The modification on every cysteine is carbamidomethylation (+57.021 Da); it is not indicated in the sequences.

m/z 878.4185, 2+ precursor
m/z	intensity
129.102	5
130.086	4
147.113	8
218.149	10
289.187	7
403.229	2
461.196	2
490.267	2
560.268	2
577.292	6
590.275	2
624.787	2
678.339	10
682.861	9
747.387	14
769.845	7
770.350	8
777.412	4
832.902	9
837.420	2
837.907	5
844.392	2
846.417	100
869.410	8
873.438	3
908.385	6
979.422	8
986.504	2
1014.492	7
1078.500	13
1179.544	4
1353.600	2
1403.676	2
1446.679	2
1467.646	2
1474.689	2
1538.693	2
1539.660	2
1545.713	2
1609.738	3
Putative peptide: M(ox)DENRFVAVTSSNAAK (almost certain)
PTMs: oxidation on M1 | Formula: C72H118N22O27S | Monoisotopic mass: 1754.8257 Da | Precursor error: -1.9 ppm | Matched intensity: 90% | Organism: Homo sapiens | Order not fixed by the main ion series: M1-D2, N4-V7
Ion assignments: 846.42 is prec-CH4SO(2+) | 747.39 is y(14)(2+) | 1078.50 is b(9) | 678.34 is y(7) | 218.15 is y(2) | 682.86 is y(13)(2+) | 869.41 is prec-H2O(2+) | 770.35 is b(14)(2+) 13C | 147.11 is y(1) | 979.42 is b(8) | 1014.49 is b(9)-CH4SO | 289.19 is y(3) | 769.85 is b(14)(2+) | 908.39 is b(7) | 577.29 is y(6) | 129.10 is y(1)-H2O | 1179.54 is b(10) | 130.09 is y(1)-NH3 | 777.41 is y(8) | 1609.74 is b(15) | 1474.69 is b(14)-CH4SO | 1538.69 is b(14) | 403.23 is y(4) | 590.28 is b(10)(2+) | 1353.60 is b(12) | 624.79 is b(11)-H2O(2+) | 560.27 is y(6)-NH3 | 1467.65 is b(13) | 844.39 is b(7)-CH4SO | 490.27 is y(5)

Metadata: organism=Homo sapiens. The protease here was trypsin. Fragmentation = HCD.